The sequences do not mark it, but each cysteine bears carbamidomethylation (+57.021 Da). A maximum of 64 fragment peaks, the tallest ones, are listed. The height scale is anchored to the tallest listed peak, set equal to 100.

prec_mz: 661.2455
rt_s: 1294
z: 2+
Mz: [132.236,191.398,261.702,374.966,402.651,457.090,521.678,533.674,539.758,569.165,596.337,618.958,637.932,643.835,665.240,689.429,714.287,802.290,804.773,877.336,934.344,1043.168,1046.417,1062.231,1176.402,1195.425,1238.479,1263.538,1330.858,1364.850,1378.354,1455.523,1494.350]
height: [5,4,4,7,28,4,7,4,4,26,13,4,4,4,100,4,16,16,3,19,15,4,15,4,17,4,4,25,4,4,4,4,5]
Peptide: DCIMHGY(+79.97)MSK (0.75) / DCIMHGYMS(+79.97)K (0.10)
Localization is not certain.
Organism: Homo sapiens; Neutral mass: 1320.476 Da
Annotated peaks under the best match: 665.240: y5, 802.290: y6, 1046.417: y8

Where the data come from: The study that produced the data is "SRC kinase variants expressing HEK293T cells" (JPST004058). The sample analysed here came from Homo sapiens. The sample: strain: HEK293T; material: cell lysate; extract: TiO2 phosphopeptide enrichment. The protein sample was treated with trypsin for digestion.